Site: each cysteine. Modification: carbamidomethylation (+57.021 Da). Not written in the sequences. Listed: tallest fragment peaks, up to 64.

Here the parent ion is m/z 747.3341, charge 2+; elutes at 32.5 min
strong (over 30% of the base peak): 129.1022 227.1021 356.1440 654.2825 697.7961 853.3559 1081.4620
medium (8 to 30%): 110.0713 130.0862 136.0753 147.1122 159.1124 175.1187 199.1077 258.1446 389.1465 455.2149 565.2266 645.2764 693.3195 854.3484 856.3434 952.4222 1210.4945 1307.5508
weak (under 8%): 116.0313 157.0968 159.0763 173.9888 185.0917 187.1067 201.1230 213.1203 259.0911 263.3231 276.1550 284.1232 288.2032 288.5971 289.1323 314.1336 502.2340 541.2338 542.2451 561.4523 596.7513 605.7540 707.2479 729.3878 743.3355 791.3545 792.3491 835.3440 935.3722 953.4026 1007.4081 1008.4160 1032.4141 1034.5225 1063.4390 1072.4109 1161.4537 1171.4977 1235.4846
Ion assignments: {"y1": 147.1122, "y2": 276.1550, "y4": 565.2266, "y5": 693.3195, "y6": 853.3559, "y7": 952.4222, "y8": 1081.4620, "y8²⁺": 541.2338, "y9": 1210.4945, "y9²⁺": 605.7540, "y10": 1307.5508, "y10²⁺": 654.2825, "y11²⁺": 697.7961, "b2": 187.1067, "b5": 542.2451, "y1-H2O": 129.1022, "y1-NH3": 130.0862, "y2-H2O": 258.1446, "y6-H2O": 835.3440, "y8-H2O": 1063.4390, "y9-H2O²⁺": 596.7513, "y10-H2O²⁺": 645.2764, "a2": 159.1124, "int. SP-CO": 157.0968, "int. SP": 185.0917, "int. PE-CO": 199.1077, "int. PE": 227.1021, "int. EE": 259.0911, "int. CK": 289.1323, "int. SPE": 314.1336, "int. PEE": 356.1440, "int. EVC": 389.1465, "int. PEEV": 455.2149, "int. PEEVCK": 743.3355}
First choice: VSPEEVCKCEEK (0.99)
Elemental formula: C60H100N16O24S2
Cleavages seen: 10 of 11
Taxon: Mytilus edulis
Order not shown by the fragments: C9-E10

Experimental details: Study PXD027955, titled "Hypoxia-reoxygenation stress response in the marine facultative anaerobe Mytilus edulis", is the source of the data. The sample comes from Mytilus edulis. Sample conditions: material: digestive gland mitochondria; extract: phosphoprotein enrichment; treatment: hypoxia-reoxygenation (10 min anoxia, 15 min reoxygenation). Protease used: trypsin. Run on Q Exactive.